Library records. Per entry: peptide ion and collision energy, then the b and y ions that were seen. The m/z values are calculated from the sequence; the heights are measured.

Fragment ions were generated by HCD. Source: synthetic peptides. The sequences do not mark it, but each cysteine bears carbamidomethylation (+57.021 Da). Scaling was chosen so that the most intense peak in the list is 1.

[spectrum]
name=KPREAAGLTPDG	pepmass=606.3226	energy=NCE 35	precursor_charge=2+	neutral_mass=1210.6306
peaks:
191.066 : 0.044 y2
226.155 : 0.007 b2
288.119 : 1.000 y3
327.190 : 0.003 b6++
355.701 : 0.022 b7++
382.256 : 0.020 b3
389.167 : 0.097 y4
412.243 : 0.079 b8++
462.767 : 0.055 b9++
511.293 : 0.023 b10++
511.299 : 0.023 b4
568.807 : 0.007 b11++
582.336 : 0.016 b5
653.373 : 0.032 b6
710.394 : 0.096 b7
823.478 : 0.160 b8
924.526 : 0.194 b9
986.490 : 0.002 y10
1083.543 : 0.022 y11

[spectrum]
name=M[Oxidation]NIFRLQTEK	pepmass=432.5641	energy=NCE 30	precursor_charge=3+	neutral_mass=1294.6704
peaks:
147.113 : 0.435 y1
262.086 : 0.079 b2
276.155 : 0.037 y2
375.170 : 0.035 b3
377.203 : 0.107 y3
387.727 : 0.262 y6++
461.261 : 1.000 y7++
505.262 : 0.038 y4
517.803 : 0.360 y8++
574.825 : 0.292 y9++
618.346 : 0.075 y5
921.515 : 0.036 y7

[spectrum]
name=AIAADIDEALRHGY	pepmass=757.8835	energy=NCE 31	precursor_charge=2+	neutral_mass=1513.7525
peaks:
182.081 : 0.030 y1
185.128 : 1.000 b2
239.103 : 0.046 y2
256.166 : 0.966 b3
327.203 : 0.165 b4
376.162 : 0.319 y3
423.217 : 0.025 y7++
442.230 : 0.451 b5
480.730 : 0.038 y8++
532.263 : 0.291 y4
537.272 : 0.166 y9++
555.314 : 0.067 b6
570.306 : 0.023 b11++
594.786 : 0.156 y10++
630.304 : 0.346 y11++
638.836 : 0.065 b12++
645.347 : 0.193 y5
665.823 : 0.803 y12++
667.347 : 0.104 b13++
670.341 : 0.046 b7
716.384 : 0.258 y6
722.365 : 0.098 y13++
799.383 : 0.024 b8
845.426 : 0.331 y7
870.420 : 0.027 b9
960.453 : 0.584 y8
983.504 : 0.005 b10
1073.537 : 0.302 y9
1139.605 : 0.128 b11
1188.564 : 0.416 y10
1259.601 : 0.279 y11
1276.664 : 0.010 b12
1330.639 : 0.365 y12

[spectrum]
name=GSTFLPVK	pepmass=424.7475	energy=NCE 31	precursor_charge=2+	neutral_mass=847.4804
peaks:
145.061 : 0.078 b2
147.113 : 0.262 y1
228.663 : 0.003 y4++
246.108 : 0.005 b3
246.181 : 0.071 y2
302.197 : 0.031 y5++
343.234 : 1.000 y3
352.721 : 0.013 y6++
393.177 : 0.004 b4
456.318 : 0.444 y4
603.386 : 0.323 y5
704.434 : 0.129 y6
791.466 : 0.001 y7

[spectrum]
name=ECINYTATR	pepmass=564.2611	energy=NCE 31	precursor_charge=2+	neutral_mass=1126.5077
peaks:
175.119 : 0.325 y1
276.167 : 0.061 y2
290.081 : 0.411 b2
347.204 : 0.203 y3
448.251 : 0.586 y4
611.315 : 0.510 y5
725.358 : 1.000 y6
838.442 : 0.556 y7

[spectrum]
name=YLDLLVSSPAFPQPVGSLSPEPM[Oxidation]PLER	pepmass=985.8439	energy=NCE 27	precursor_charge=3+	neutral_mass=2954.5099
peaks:
175.119 : 0.094 y1
277.155 : 0.048 b2
379.697 : 0.174 y6++
392.182 : 0.150 b3
492.745 : 0.181 y8++
505.266 : 0.169 b4
514.298 : 0.122 y4
536.261 : 0.132 y9++
618.350 : 0.204 b5
661.334 : 0.072 y5
664.829 : 0.029 y12++
717.418 : 0.241 b6
758.387 : 0.249 y6
762.890 : 0.342 y14++
804.450 : 0.063 b7
875.446 : 0.340 y16++
887.429 : 0.047 y7
891.482 : 0.156 b8
948.980 : 0.115 y17++
984.482 : 1.000 y8
984.498 : 1.000 y18++
1033.025 : 0.241 y19++
1059.572 : 0.038 b10
1071.514 : 0.611 y9
1076.541 : 0.063 y20++
1120.057 : 0.036 y21++
1169.591 : 0.044 y22++
1184.598 : 0.092 y10
1206.641 : 0.156 b11
1271.630 : 0.091 y11
1328.651 : 0.215 y12
1396.731 : 0.029 y26++
1431.752 : 0.110 b13
1524.773 : 0.166 y14
1749.884 : 0.061 y16

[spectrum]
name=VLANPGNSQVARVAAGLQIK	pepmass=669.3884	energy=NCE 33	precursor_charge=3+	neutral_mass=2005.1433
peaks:
147.113 : 0.102 y1
213.160 : 0.390 b2
260.197 : 0.115 y2
284.197 : 0.109 b3
388.255 : 0.058 y3
398.240 : 0.051 b4
501.340 : 0.010 y4
513.825 : 0.026 y10++
558.361 : 0.041 y5
563.359 : 0.032 y11++
627.388 : 0.032 y12++
629.398 : 0.053 y6
666.357 : 0.011 b7
670.904 : 0.069 y13++
700.435 : 0.043 y7
727.926 : 0.066 y14++
756.436 : 0.130 y15++
799.504 : 0.028 y8
804.963 : 1.000 y16++
861.984 : 0.132 y17++
897.503 : 0.281 y18++
954.045 : 0.037 y19++
980.516 : 0.014 b10
1026.642 : 0.024 y10
1051.553 : 0.025 b11
1125.710 : 0.014 y11
1340.801 : 0.015 y13